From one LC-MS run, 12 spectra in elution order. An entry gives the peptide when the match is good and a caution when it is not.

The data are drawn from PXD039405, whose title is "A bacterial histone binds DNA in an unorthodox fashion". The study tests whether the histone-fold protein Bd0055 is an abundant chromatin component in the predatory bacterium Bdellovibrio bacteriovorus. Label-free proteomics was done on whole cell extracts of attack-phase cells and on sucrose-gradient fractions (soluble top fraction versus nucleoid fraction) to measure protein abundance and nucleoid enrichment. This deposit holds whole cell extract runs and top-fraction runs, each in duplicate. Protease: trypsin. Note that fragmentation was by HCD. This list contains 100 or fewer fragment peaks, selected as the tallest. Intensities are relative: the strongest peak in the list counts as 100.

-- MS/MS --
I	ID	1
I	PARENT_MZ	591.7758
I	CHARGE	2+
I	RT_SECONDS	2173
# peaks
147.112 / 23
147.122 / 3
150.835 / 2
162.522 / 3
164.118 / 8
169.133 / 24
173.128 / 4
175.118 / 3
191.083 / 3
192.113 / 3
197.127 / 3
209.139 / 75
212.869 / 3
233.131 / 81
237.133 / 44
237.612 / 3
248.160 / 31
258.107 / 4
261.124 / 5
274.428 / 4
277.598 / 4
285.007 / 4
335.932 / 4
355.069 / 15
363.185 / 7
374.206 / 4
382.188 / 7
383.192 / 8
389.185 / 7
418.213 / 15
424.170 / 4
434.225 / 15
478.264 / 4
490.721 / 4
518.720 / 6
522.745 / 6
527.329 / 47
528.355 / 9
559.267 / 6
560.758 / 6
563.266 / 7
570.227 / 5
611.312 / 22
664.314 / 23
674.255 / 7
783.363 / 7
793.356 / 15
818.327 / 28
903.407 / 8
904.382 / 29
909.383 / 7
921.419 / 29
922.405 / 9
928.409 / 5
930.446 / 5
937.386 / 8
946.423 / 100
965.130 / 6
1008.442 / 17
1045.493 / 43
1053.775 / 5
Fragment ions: y1 147.112 | b2-CH4SO 197.127 | a2 233.131 | y2 248.160 | b2 261.124 | y3 363.185 | b3 389.185 | y4 434.225 | y5 563.266 | y6 664.314 | y7 793.356 | y8-H2O 903.407 | y8-NH3 904.382 | y8 921.419
Proposed peptide: M[Oxidation]IQETEADTK via the M+1 peak (near certain)

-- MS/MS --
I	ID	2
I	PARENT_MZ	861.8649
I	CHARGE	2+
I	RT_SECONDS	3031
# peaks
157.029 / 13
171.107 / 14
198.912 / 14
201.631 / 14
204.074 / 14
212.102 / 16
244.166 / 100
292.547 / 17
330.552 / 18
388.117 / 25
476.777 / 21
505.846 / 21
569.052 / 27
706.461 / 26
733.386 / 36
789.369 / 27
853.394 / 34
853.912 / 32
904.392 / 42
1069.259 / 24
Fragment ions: y2 244.166 | b3-H2O 388.117 | y7 789.369 | y8 904.392
Proposed peptide: EEM[Oxidation]GGGQIDEETGEPK via the M+1 peak (toss-up)

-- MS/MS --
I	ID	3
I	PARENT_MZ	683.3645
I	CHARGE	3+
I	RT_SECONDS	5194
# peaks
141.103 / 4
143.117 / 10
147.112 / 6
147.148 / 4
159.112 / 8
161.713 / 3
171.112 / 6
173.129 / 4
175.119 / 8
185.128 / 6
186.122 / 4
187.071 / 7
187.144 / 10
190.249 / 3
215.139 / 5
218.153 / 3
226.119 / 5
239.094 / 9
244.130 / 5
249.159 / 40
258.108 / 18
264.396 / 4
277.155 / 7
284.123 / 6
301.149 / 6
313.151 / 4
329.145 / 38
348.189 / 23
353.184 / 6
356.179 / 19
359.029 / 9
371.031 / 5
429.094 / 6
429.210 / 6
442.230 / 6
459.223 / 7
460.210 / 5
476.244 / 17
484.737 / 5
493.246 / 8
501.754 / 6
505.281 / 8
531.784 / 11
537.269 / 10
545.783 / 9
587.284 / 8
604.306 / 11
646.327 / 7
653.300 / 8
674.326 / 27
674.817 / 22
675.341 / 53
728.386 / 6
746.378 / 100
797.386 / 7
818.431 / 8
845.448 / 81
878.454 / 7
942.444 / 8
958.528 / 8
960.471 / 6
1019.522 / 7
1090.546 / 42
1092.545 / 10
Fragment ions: internal VA-CO 143.117 | y1 147.112 | internal VA 171.112 | internal AL 185.128 | y2-NH3 244.130 | a2 249.159 | b2 277.155 | internal DK[Carbamidomethyl] 301.149 | y3 348.189 | b5²⁺ 353.184 | internal QDK[Carbamidomethyl] 429.210 | y4-NH3 459.223 | y4 476.244 | b8-NH3²⁺ 501.754 | b9-NH3²⁺ 537.269 | b9²⁺ 545.783 | y5-NH3 587.284 | y5 604.306 | y6 675.341 | y7 746.378 | b6 818.431 | y8 845.448 | y9 958.528 | b8 1019.522 | b9 1090.546
Proposed peptide: YIQDK[Carbamidomethyl]LSNALVAAQQSNK (likely)

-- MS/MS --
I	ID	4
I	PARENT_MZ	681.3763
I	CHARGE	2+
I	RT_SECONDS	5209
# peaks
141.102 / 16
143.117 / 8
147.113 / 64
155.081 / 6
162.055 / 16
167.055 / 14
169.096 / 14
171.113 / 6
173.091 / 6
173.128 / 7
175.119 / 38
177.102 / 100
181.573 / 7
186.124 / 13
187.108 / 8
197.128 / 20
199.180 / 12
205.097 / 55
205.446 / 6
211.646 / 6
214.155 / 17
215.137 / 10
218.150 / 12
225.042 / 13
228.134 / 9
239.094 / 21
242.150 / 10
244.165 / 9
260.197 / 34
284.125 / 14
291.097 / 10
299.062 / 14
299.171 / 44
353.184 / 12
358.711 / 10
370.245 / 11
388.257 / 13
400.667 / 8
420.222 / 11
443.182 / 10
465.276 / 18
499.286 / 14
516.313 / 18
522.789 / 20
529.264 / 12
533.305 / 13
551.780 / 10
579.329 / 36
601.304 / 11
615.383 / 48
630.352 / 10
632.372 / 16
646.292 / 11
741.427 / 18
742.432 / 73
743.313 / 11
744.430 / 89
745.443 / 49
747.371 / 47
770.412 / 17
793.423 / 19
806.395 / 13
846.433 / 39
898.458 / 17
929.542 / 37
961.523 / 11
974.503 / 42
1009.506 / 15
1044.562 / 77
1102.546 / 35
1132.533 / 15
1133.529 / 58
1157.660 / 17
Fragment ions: y1 147.113 | a2 177.102 | b2 205.097 | internal QL-CO 214.155 | internal VQ 228.134 | internal QL 242.150 | y2 260.197 | y3-H2O 370.245 | y3 388.257 | y7²⁺ 465.276 | y4-NH3 499.286 | y4 516.313 | y8²⁺ 522.789 | internal DK[Carbamidomethyl]EV 529.264 | b9²⁺ 551.780 | y9²⁺ 579.329 | b5-NH3 601.304 | y5 615.383 | y6 744.430 | b6 747.371 | b7 846.433 | y7 929.542 | b8 974.503 | y8 1044.562 | b9 1102.546 | y9 1157.660
Proposed peptide: GFLDK[Carbamidomethyl]EVQQLK (likely)

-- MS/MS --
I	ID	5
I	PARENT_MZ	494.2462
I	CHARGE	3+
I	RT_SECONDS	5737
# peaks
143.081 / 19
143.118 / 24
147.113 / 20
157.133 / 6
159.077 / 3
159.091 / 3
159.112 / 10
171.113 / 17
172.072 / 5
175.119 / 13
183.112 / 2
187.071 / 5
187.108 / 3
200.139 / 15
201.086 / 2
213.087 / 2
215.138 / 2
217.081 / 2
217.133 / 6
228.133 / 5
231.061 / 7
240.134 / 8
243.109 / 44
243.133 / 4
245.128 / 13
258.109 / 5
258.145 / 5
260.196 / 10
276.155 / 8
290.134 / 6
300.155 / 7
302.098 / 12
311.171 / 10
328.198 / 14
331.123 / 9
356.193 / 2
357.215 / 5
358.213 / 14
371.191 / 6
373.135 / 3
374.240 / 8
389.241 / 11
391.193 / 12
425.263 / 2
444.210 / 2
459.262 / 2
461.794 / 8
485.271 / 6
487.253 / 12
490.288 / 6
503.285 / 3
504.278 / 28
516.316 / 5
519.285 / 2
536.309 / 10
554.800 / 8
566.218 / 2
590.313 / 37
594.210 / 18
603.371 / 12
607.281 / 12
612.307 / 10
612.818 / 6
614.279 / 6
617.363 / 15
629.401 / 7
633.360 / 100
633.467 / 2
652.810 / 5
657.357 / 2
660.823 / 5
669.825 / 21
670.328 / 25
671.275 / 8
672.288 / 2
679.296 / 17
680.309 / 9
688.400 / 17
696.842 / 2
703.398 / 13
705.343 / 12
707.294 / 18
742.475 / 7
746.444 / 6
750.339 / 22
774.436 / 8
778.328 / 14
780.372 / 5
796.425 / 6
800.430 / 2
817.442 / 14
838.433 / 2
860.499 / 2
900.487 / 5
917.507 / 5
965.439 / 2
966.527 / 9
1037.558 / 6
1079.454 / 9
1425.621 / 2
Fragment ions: nothing assigned
Proposed peptide: none found

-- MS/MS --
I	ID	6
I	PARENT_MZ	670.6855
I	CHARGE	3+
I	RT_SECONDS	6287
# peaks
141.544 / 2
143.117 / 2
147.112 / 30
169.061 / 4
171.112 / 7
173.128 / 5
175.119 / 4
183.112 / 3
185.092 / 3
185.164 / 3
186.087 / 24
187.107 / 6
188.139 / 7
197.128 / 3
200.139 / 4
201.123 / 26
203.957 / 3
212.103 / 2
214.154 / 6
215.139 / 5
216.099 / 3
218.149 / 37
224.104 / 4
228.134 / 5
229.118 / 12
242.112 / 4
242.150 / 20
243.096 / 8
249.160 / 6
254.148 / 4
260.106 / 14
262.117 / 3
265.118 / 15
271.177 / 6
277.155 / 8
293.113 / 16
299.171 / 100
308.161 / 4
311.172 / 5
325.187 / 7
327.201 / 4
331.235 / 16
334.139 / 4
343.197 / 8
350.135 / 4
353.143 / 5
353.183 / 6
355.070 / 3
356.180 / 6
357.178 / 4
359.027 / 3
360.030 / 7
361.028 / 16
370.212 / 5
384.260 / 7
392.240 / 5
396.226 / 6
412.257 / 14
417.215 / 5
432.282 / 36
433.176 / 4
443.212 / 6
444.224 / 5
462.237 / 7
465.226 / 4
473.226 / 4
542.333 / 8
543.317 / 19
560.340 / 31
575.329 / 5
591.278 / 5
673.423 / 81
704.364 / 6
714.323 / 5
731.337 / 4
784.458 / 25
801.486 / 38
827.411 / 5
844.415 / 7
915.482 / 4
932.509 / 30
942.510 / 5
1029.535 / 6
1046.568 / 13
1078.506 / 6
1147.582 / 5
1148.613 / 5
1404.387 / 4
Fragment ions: a2 143.117 | y1 147.112 | b2 171.112 | internal GQ 186.087 | internal TI-H2O 197.128 | y2-H2O 200.139 | y2-NH3 201.123 | internal QI-CO 214.154 | internal TI 215.139 | internal TN 216.099 | y2 218.149 | internal QI 242.150 | internal IY-CO 249.160 | internal MQ 260.106 | internal YE-CO 265.118 | a3 271.177 | internal IY 277.155 | internal YE 293.113 | b3 299.171 | internal LQT-H2O 325.187 | y3 331.235 | internal LQT 343.197 | internal YEG 350.135 | internal QLQ 370.212 | a4 384.260 | y7-H2O²⁺ 392.240 | b4 412.257 | y4 432.282 | internal GQIY 462.237 | y5-H2O 542.333 | y5-NH3 543.317 | y5 560.340 | y6 673.423 | b6 704.364 | y7-NH3 784.458 | y7 801.486 | b8-H2O 844.415 | y9-NH3 1029.535 | y9 1046.568
Proposed peptide: IGQIYEGTTNMQLQTIAK via the M+1 peak (near certain)

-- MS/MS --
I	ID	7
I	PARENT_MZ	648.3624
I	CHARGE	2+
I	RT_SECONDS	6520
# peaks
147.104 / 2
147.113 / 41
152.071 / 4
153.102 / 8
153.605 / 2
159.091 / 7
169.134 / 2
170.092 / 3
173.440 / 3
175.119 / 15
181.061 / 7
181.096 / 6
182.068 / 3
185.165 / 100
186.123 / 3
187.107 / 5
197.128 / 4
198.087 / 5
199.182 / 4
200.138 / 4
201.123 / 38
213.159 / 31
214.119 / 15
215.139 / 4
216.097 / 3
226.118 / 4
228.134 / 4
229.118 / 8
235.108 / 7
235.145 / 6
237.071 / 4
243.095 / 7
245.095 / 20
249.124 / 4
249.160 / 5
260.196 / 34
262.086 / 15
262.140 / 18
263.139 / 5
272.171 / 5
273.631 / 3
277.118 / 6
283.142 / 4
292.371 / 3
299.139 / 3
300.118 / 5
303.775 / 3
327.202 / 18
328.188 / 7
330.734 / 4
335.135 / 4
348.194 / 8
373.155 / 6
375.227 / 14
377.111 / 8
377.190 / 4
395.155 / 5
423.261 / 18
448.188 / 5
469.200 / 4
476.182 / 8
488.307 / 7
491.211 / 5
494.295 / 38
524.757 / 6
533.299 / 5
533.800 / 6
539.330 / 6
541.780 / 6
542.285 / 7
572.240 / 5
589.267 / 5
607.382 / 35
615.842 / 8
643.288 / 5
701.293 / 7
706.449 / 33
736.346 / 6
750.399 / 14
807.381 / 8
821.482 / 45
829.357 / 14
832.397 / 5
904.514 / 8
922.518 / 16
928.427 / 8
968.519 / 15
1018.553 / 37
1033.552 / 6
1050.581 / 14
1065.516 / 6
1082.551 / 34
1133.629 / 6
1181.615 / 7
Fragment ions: y1 147.113 | a2 185.165 | internal VN-CO 186.123 | b2 213.159 | internal VN 214.119 | internal AY 235.108 | y2 260.196 | internal NM[Oxidation] 262.086 | b3 327.202 | internal DVI 328.188 | internal IAY 348.194 | internal NM[Oxidation]D 377.111 | y3 423.261 | internal VNM[Oxidation]D 476.182 | y4 494.295 | y9²⁺ 541.780 | y9²⁺ iso1 542.285 | b5-NH3 572.240 | b5 589.267 | y5 607.382 | y6 706.449 | y7 821.482 | y8-CH4SO 904.514 | y8 968.519 | y9-CH4SO 1018.553 | y9-NH3 1065.516 | y9 1082.551 | y10 1181.615
Proposed peptide: IVNM[Oxidation]DVIAYLK via the M+1 peak (near certain)

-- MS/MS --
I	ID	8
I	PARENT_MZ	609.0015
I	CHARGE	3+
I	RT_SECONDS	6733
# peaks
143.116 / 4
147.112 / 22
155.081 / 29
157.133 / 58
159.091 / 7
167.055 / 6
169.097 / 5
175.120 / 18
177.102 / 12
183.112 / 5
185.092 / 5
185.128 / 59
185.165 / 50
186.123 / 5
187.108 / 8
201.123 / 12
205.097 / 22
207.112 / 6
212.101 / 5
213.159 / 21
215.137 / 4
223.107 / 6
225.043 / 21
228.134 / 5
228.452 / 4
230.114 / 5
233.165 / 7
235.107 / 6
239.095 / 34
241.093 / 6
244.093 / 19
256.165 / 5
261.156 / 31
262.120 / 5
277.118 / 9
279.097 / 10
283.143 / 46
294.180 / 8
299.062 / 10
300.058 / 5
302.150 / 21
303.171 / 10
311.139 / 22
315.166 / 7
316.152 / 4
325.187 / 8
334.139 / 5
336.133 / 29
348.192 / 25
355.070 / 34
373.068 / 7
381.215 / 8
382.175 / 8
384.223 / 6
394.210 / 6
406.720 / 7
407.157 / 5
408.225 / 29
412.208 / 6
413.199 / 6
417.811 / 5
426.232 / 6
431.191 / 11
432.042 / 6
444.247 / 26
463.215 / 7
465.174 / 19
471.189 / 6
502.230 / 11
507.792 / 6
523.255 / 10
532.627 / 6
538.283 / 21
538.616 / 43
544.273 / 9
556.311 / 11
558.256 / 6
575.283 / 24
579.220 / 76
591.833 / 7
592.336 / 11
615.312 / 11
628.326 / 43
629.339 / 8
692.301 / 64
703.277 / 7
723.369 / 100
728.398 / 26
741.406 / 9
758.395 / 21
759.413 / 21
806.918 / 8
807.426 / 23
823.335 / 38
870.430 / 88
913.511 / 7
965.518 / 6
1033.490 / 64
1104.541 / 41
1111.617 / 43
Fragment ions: y1 147.112 | a2 185.165 | b2 213.159 | y2 294.180 | y3 381.215 | y8²⁺ 507.792 | y14³⁺ 538.283 | y4 544.273 | y9²⁺ 556.311 | y10²⁺ 591.833 | y5 615.312 | y6 728.398 | y13²⁺ 758.395 | y14²⁺ 806.918 | y7 913.511 | y9 1111.617
Proposed peptide: LVPGFEAPTK[Carbamidomethyl]LAYSFK (toss-up)

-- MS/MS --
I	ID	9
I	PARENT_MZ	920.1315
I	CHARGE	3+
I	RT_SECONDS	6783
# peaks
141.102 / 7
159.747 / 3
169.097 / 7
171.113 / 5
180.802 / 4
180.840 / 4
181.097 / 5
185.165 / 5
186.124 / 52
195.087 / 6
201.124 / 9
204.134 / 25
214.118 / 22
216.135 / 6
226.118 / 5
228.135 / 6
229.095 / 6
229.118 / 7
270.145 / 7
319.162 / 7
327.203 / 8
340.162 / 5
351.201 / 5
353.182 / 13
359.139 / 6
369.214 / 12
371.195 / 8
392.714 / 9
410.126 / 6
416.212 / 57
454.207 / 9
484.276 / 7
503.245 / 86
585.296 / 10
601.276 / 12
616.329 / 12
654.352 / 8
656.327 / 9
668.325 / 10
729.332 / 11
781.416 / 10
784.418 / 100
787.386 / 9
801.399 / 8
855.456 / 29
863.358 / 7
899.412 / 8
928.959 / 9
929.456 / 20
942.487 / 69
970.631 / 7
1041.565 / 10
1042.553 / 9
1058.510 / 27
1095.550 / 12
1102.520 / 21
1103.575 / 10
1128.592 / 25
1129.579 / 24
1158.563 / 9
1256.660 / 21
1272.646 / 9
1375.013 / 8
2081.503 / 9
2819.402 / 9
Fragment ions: internal AP-CO 141.102 | internal AP 169.097 | y2-H2O 186.124 | a2 201.124 | y2 204.134 | internal PQ 226.118 | internal NN 229.095 | b2 229.118 | internal PTA 270.145 | y3 319.162 | internal PQN 340.162 | internal PAIS 369.214 | internal PTAT 371.195 | y8²⁺ 392.714 | y4 416.212 | internal PQNN 454.207 | internal PTATI 484.276 | y5 503.245 | internal PQNNF 601.276 | y6 616.329 | b7-H2O 668.325 | internal PQNNFQ 729.332 | b8-H2O 781.416 | y8 784.418 | y9 855.456 | y18²⁺ 928.959 | y18²⁺ iso1 929.456 | y10 942.487 | y11 1041.565 | y12 1128.592
Proposed peptide: EVSPTATITPQNNFQSVSAPAISPDGK via the M+2 peak (very likely)

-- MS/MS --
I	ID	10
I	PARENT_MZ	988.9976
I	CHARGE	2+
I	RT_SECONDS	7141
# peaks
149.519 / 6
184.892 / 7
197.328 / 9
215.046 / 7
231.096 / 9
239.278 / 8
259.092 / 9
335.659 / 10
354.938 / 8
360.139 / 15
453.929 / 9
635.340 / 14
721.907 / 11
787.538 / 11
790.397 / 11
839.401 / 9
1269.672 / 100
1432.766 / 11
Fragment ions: b2 231.096 | internal EE 259.092 | b3 360.139 | y12²⁺ 635.340 | y12 1269.672
Proposed peptide: TEELAYPPQDTLAAELSK via the M+1 peak (toss-up)

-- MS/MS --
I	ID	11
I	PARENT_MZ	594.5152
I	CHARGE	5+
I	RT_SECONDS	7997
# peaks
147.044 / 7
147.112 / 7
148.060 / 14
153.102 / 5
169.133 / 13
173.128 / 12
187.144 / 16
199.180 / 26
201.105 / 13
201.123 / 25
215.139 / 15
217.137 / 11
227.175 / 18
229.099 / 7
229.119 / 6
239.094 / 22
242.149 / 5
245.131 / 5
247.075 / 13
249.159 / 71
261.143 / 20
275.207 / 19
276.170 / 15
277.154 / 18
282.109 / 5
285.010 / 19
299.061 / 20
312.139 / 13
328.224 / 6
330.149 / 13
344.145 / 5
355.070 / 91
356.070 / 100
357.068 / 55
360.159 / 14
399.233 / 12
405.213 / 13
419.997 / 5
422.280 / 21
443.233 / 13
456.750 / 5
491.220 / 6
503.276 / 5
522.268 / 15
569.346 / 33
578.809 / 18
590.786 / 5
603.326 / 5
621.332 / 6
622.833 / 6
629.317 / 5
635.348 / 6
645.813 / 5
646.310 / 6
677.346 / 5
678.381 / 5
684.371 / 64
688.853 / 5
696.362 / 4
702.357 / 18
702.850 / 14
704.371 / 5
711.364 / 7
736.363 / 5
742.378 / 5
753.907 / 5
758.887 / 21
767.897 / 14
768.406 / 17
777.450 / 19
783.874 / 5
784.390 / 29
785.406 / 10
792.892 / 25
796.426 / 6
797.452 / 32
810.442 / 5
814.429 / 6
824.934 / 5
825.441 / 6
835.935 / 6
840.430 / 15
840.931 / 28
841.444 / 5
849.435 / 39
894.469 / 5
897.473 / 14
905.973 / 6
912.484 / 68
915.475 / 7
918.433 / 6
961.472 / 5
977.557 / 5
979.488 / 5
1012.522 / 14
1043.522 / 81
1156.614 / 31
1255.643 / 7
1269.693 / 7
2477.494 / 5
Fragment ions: y1 147.112 | internal TL-CO 187.144 | internal LI-CO 199.180 | internal PM-CO 201.105 | internal ID-CO 201.123 | internal TL 215.139 | internal IM-CO 217.137 | internal LI 227.175 | internal PM 229.099 | internal ID 229.119 | internal LQ 242.149 | internal IM 245.131 | internal MD 247.075 | a2 249.159 | y2 275.207 | internal FK 276.170 | b2 277.154 | internal PMT-H2O 312.139 | internal TLI 328.224 | internal PMT 330.149 | internal DID 344.145 | internal IMD 360.159 | y6²⁺ 399.233 | b3 405.213 | y3 422.280 | internal PMTL 443.233 | y7²⁺ 456.750 | y8²⁺ 522.268 | y4 569.346 | y9²⁺ 578.809 | y10²⁺ 635.348 | y5 684.371 | b12²⁺ 742.378 | b13-H2O²⁺ 783.874 | b6 784.390 | b13²⁺ 792.892 | y6 797.452 | b14-H2O²⁺ 840.430 | b14-NH3²⁺ 840.931 | b14²⁺ 849.435 | y7-H2O 894.469 | b7 897.473 | b15²⁺ 905.973 | y7 912.484 | b8 1012.522 | y8 1043.522 | y9 1156.614 | b10 1255.643 | y10 1269.693
Proposed peptide: YLQLHEIDKDPMTLIIMDIDFFKK via the M+2 peak (near certain)

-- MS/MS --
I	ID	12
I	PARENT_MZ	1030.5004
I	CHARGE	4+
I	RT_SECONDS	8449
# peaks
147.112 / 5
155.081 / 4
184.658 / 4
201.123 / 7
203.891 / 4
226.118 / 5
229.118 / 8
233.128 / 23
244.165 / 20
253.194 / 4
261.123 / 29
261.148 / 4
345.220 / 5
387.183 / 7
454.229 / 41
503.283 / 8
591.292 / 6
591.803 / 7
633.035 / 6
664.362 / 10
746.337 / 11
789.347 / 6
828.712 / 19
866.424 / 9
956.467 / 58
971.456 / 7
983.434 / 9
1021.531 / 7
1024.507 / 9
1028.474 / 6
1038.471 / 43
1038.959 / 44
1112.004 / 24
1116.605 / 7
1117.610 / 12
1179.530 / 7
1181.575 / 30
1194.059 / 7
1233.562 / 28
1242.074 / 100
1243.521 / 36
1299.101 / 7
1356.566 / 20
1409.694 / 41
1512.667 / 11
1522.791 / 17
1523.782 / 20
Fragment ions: y1 147.112 | internal PG 155.081 | internal LS 201.123 | internal PGA 226.118 | internal ID 229.118 | internal PY-CO 233.128 | y2 244.165 | internal PY 261.123 | y3 345.220 | b4 387.183 | internal PGAID 454.229 | y5 503.283 | b7 746.337 | y8 866.424 | b9 956.467 | y10 1038.471 | y21²⁺ 1112.004 | y12-NH3 1179.530 | b12 1181.575 | y23-NH3²⁺ 1233.562 | y23²⁺ 1242.074 | y13 1356.566 | b14 1409.694 | y15 1512.667 | b15 1522.791 | b15 iso1 1523.782
Proposed peptide: VGETPFDPLPGAIDLIPYFPELSHGVC[Carbamidomethyl]GTGDSFETGTPK via the M+1 peak (very likely)